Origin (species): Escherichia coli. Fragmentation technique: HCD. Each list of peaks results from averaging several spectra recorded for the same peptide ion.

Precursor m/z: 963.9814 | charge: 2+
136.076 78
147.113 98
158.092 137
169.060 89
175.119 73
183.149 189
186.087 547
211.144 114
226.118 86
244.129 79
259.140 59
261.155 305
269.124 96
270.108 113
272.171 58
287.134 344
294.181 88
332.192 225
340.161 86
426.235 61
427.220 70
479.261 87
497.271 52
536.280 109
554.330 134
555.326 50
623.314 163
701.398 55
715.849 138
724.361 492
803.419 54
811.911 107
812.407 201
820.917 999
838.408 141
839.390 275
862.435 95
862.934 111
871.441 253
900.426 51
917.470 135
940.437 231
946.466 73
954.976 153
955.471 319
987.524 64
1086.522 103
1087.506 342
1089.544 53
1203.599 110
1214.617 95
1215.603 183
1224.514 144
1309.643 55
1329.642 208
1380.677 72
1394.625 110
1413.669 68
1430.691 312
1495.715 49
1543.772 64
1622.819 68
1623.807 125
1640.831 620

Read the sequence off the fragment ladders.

The neutral mass is 1925.948 Da for the 2+ precursor at m/z 963.9814.

y series | from C-terminus | start H2O + H+ (19.018):
y1 147.113: +128.095 = K
y2 261.155: +114.042 = N
y3 332.192: +71.037 = A
y4 479.261: +147.069 = F
y5 536.280: +57.019 = G
y6 623.314: +87.034 = S
y7 724.361: +101.047 = T
y8 839.390: +115.029 = possibly D
y9 940.437: +101.047 = T
y10 1087.506: +147.069 = F
y11 1215.603: +128.097 = K
y12 1329.642: +114.039 = N
y13 1430.691: +101.049 = T
y14 1543.772: +113.081 = L/I
y15 1640.831: +97.059 = P
MH+ - last y ion: 286.12 = a gap that this step does not resolve

Take a proton (1.007) as the start and read the b series from the N-terminus:
b2 186.087: +185.080 = a gap that fits A + N, or G + Q (order open)
b3 287.134: +101.047 = T
b5 497.271: +210.137 = a gap that fits L/I + P (order open)
b 987.524: +490.253 = a gap that this step does not resolve
b 1203.599: +216.075 = a gap that fits C + L/I, or D + T, or E + S (order open)

What the steps support is <gap 185.080>TPLTNKFT<gap 115.029>TSGFANK; they leave the rest open. Any L could be I.

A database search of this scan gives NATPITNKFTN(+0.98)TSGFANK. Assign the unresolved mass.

185.080 Da is NA, whose residues add up to 185.080.
115.029 Da is N(+0.98), whose residues add up to 115.027.
Whole peptide: calculated 1925.948 Da, measured 1925.948.

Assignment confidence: 99%
Peak assignments:
| m/z | ion |
|---|---|
| 147.113 | y1 |
| 158.092 | a2 |
| 169.060 | b2-NH3 |
| 183.149 | int. PI-CO |
| 186.087 | b2 |
| 211.144 | int. PI |
| 244.129 | y2-NH3 |
| 259.140 | a3 |
| 261.155 | y2 |
| 269.124 | b3-H2O |
| 270.108 | b3-NH3 |
| 287.134 | b3 |
| 332.192 | y3 |
| 426.235 | int. PITN |
| 479.261 | y4 |
| 497.271 | b5 |
| 536.280 | y5 |
| 554.330 | int. PITNK |
| 555.326 | int. PITNK isotope |
| 623.314 | y6 |
| 701.398 | int. PITNKF |
| 715.849 | y13++ |
| 724.361 | y7 |
| 811.911 | y15-H2O++ |
| 812.407 | y15-NH3++ |
| 820.917 | y15++ |
| 839.390 | y8 |
| 862.435 | y16-H2O++ |
| 862.934 | y16-NH3++ |
| 871.441 | y16++ |
| 940.437 | y9 |
| 954.976 | precursor-H2O++ |
| 955.471 | precursor-NH3++ |
| 987.524 | b9 |
| 1087.506 | y10 |
| 1203.599 | b11 |
| 1215.603 | y11 |
| 1329.642 | y12 |
| 1413.669 | y13-NH3 |
| 1430.691 | y13 |
| 1543.772 | y14 |
| 1622.819 | y15-H2O |
| 1623.807 | y15-NH3 |
| 1640.831 | y15 |